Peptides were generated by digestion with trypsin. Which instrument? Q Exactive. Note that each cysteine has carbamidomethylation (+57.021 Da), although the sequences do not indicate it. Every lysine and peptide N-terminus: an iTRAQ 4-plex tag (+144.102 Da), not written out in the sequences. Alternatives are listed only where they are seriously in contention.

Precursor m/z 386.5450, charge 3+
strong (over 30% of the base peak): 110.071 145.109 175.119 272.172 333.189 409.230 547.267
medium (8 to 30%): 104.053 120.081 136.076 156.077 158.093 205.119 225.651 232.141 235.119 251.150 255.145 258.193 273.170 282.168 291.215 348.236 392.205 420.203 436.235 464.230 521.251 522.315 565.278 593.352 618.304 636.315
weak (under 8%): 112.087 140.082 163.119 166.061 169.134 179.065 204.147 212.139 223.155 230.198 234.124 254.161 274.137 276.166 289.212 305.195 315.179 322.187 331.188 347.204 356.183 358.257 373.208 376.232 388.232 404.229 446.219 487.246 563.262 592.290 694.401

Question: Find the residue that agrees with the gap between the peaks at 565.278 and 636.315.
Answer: Taking the difference yields 71.037, in agreement with alanine (A), residue mass 71.037.

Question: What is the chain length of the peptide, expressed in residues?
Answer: It has 9 residues.

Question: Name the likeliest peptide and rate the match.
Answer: {"STMTALHPR": "confident"}

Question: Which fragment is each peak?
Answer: 104.053 is imm. M, 110.071 is imm. H, 112.087 is imm. R-NH3, 145.109 is whole tag, 158.093 is y1-NH3, 175.119 is y1, 204.147 is a1, 205.119 is y3++, 223.155 is internal LH-CO, 232.141 is b1, 235.119 is internal HP, 251.150 is internal LH, 254.161 is y2-H2O, 255.145 is y2-NH3, 272.172 is y2, 305.195 is a2, 315.179 is b2-H2O, 322.187 is internal ALH, 333.189 is b2, 392.205 is y3-NH3, 409.230 is y3, 436.235 is a3, 446.219 is b3-H2O, 464.230 is b3, 522.315 is y4, 547.267 is b4-H2O, 565.278 is b4, 593.352 is y5, 618.304 is b5-H2O, 636.315 is b5, 694.401 is y6

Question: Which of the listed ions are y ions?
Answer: y1, y2, y3, y4, y5 and y6.

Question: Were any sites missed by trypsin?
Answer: Zero.

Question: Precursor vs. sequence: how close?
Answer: Taking 386.5454 as the calculated m/z, the error equals -1.1 ppm.